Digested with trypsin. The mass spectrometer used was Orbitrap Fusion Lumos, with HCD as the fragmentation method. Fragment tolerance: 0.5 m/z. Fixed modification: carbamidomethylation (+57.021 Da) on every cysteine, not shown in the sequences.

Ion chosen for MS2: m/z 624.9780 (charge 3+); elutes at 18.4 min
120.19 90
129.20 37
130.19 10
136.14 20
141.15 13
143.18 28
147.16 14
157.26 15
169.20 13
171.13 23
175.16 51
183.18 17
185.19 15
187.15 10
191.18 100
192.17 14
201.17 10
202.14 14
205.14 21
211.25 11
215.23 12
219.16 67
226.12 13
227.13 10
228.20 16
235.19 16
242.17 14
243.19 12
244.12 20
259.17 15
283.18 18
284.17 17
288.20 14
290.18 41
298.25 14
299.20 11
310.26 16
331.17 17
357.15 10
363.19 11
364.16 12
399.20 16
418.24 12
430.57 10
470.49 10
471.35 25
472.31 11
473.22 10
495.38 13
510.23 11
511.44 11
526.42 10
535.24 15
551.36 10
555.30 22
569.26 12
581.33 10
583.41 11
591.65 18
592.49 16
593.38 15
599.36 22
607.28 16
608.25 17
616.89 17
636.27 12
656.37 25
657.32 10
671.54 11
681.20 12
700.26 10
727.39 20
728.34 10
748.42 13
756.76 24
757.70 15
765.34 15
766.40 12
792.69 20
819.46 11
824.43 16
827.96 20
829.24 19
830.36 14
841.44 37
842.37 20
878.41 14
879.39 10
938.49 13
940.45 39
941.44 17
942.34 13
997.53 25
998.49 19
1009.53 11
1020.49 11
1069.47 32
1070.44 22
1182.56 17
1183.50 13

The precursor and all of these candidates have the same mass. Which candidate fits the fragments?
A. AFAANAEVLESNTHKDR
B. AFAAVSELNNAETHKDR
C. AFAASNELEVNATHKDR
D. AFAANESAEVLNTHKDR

Select C (AFAASNELEVNATHKDR).

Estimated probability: 99%
Fragment ions: 120.19 (Imm-F) | 175.16 (y1) | 191.18 (a2) | 219.16 (b2) | 290.18 (y2 or b3) | 418.24 (y3) | 535.24 (y9^2+) | 555.30 (y4) | 656.37 (y5) | 657.32 (y5 iso1) | 727.39 (y6) | 792.69 (y14^2+ or b15^2+) | 824.43 (y7-NH3) | 827.96 (y15^2+) | 841.44 (y7) | 842.37 (y7 iso1) | 940.45 (y8) | 941.44 (y8 iso1) | 1069.47 (y9) | 1070.44 (y9 iso1) | 1182.56 (y10) | 1183.50 (y10 iso1)